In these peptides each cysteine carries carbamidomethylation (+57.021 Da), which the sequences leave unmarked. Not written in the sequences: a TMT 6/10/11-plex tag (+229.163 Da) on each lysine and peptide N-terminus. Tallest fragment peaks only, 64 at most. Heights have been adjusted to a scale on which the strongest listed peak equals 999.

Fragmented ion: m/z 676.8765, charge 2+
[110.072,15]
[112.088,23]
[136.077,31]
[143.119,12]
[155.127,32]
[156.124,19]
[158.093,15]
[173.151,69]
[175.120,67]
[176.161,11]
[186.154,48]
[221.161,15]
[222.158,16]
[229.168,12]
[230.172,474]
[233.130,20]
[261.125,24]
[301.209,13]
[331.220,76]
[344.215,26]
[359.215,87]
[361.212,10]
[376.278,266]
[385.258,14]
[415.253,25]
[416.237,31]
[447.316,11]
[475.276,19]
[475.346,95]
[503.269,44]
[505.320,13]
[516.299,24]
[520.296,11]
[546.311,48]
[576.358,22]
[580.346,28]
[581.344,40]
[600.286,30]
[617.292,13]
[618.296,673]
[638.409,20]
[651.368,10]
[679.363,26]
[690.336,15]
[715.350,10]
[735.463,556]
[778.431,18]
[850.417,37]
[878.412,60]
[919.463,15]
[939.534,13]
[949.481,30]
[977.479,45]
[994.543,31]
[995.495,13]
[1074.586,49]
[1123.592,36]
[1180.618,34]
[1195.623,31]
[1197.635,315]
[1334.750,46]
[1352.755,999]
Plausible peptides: {"EGSDPYVK": 0.99}
Modifications: only the fixed ones | Precursor mass error: -0.4 ppm | Share of listed intensity explained: 74% | Protein: Periplasmic nitrate reductase (napA, P39185) | Location: 675-682 | Species: Cupriavidus necator | Precursor neutral mass: 1351.738 Da | Order taken from the database: none
Peak annotations:
376.278: y1 +K
475.346: y2 +V
638.409: y3 +Y
735.463: y4 +P
994.543: y7 +GSD
359.215: b1 +E
416.237: b2 +G
503.269: b3 +S
618.296: b4 +D
715.350: b5 +P
878.412: b6 +Y
977.479: b7 +V
600.286: b4-H2O
331.220: a1
475.276: a3
850.417: a6
949.481: a7
1352.755: precursor
233.130: internal-PY-CO
261.125: internal-PY
136.077: immonium Y
230.172: intact tag

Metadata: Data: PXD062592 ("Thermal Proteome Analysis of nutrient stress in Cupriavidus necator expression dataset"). Organism(s): Cupriavidus necator H16. Sample conditions: strain: H16; material: cells. The digestion used trypsin. Mass spectrometer used: Q Exactive. The peak lists were processed by MaxQuant, which moves fragments of known charge to their 1+ m/z.